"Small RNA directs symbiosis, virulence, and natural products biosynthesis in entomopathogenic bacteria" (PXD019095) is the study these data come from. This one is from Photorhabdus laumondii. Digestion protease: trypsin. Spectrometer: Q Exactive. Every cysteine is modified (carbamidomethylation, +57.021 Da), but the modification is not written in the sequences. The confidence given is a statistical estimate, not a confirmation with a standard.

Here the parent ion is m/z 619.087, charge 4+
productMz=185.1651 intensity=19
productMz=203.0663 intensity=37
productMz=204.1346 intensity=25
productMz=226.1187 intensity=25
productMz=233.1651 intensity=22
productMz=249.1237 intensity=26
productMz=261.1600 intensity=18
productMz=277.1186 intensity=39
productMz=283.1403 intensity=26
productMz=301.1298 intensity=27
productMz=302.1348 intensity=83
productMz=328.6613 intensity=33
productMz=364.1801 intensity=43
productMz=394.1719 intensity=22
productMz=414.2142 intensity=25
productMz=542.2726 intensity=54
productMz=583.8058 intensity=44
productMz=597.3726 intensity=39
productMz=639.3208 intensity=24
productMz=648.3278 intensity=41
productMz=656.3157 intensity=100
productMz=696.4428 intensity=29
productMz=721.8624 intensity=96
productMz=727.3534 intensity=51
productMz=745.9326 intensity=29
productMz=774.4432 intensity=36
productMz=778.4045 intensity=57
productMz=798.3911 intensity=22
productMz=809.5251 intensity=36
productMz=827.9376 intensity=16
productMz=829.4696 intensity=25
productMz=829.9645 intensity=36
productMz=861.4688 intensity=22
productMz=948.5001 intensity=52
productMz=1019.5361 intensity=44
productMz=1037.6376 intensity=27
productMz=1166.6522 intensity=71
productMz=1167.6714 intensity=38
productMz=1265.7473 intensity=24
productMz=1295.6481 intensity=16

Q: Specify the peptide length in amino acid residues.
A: Length: 22 residues.

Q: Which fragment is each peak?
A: 597.3726 y5, 696.4428 y6, 809.5251 y7, 1037.6376 y9, 1265.7473 y11, 745.9326 y13 2+, 774.4432 y14 2+, 301.1298 b2, 414.2142 b3, 542.2726 b4, 656.3157 b5, 328.6613 b5 2+, 727.3534 b6, 364.1801 b6 2+, 798.3911 b7, 829.4696 y15-H2O 2+, 829.9645 y15-NH3 2+, 226.1187 int PQ, 283.1403 int QGP

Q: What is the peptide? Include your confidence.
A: HYLQNAAQGPQVEEVLVSHLLK (prob. 99%)
Further peaks fit a co-eluting peptide: SDVLFEFASSELKAEGK [z=3] - 203.0663 b2, 204.1346 y2, 302.1348 b3, 861.4688 y8, 948.5001 y9, 1019.5361 y10, 1295.6481 y12